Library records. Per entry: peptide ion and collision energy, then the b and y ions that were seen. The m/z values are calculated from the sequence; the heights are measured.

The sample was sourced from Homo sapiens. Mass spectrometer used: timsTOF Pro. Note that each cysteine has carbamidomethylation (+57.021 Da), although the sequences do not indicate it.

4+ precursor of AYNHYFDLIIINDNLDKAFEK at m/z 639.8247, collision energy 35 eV
494.261 | 62 [y4]
597.293 | 100 [y10 2+]
649.273 | 37 [b5]
796.341 | 65 [b6]
850.467 | 44 [y7]
911.368 | 59 [b7]
964.510 | 50 [y8]
1024.452 | 17 [b8]
1079.537 | 26 [y9]
1193.580 | 43 [y10]

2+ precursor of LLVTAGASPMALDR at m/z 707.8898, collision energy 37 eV
227.175 | 62 [b2]
427.292 | 29 [b4]
474.267 | 56 [y4]
702.360 | 29 [y6]
789.392 | 29 [y7]
860.429 | 38 [y8]
917.451 | 100 [y9]
988.488 | 37 [y10]
1089.536 | 7 [y11]
1188.604 | 38 [y12]

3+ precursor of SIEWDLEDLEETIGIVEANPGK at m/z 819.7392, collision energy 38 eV
301.187 | 51 [y3]
615.310 | 22 [y6]
631.272 | 100 [b5]
714.378 | 30 [y7]
884.484 | 97 [y9]
997.568 | 55 [y10]
1098.615 | 22 [y11]

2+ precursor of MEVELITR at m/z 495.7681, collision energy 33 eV
276.167 | 17 [y2]
389.251 | 18 [y3]
502.335 | 43 [y4]
631.377 | 55 [y5]
730.446 | 100 [y6]
859.488 | 13 [y7]

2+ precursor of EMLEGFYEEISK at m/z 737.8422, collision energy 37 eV
234.145 | 63 [y2]
347.229 | 71 [y3]
374.174 | 100 [b3]
476.271 | 96 [y4]
503.217 | 52 [b4]
605.314 | 73 [y5]
707.307 | 48 [b6]
768.377 | 38 [y6]
972.467 | 26 [y8]
1101.510 | 88 [y9]
1214.594 | 53 [y10]

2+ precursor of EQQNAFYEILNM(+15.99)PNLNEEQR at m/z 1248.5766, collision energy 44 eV
303.178 | 100 [y2]
432.220 | 12 [y3]
675.306 | 51 [y5]
881.379 | 17 [b7]
999.485 | 69 [y8]
1123.505 | 20 [b9]
1146.521 | 45 [y9]
1373.648 | 19 [y11]

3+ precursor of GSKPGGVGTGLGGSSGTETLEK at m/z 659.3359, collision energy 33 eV
456.251 | 100 [b11 2+]
490.287 | 47 [y4]
583.320 | 61 [b7]
640.341 | 68 [b8]
741.389 | 49 [b9]
777.399 | 63 [y7]
798.410 | 31 [b10]
864.431 | 33 [y8]
1065.506 | 75 [y11]
1112.569 | 43 [b14]
1178.590 | 43 [y12]

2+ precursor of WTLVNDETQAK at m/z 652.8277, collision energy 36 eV
288.134 | 100 [b2]
576.299 | 32 [y5]
691.326 | 50 [y6]
805.369 | 82 [y7]
904.437 | 90 [y8]
1017.521 | 19 [y9]
1118.569 | 8 [y10]

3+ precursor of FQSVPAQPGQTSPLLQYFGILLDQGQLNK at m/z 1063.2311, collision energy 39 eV
276.134 | 6 [b2]
462.235 | 45 [b4]
559.320 | 54 [y5]
599.843 | 95 [y11 2+]
630.325 | 34 [b6]
687.378 | 100 [y6]
758.383 | 59 [b7]
802.405 | 54 [y7]
915.489 | 47 [y8]
980.549 | 36 [y17 2+]
1198.679 | 29 [y11]
1215.655 | 46 [y22 2+]
1345.747 | 39 [y12]

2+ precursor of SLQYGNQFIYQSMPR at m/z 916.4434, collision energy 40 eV
272.172 | 100 [y2]
781.366 | 35 [y6]
894.450 | 33 [y7]
1283.620 | 39 [y10]
1503.705 | 46 [y12]

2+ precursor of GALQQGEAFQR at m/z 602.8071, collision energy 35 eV
242.150 | 96 [b3]
370.208 | 67 [b4]
450.246 | 100 [y3]
498.267 | 34 [b5]
521.283 | 60 [y4]
650.326 | 8 [y5]
707.347 | 50 [y6]
835.406 | 75 [y7]
963.464 | 49 [y8]
1076.548 | 29 [y9]

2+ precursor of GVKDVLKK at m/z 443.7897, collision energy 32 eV
275.208 | 43 [y2]
388.292 | 100 [y3]
602.387 | 47 [y5]
730.482 | 73 [y6]
740.466 | 32 [b7]
829.551 | 5 [y7]

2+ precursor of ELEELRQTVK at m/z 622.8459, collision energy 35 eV
243.134 | 75 [b2]
372.177 | 75 [b3]
475.287 | 80 [y4]
631.389 | 41 [y5]
744.473 | 24 [y6]
873.515 | 50 [y7]
898.463 | 75 [b7]
999.511 | 100 [b8]
1002.558 | 80 [y8]
1098.579 | 73 [b9]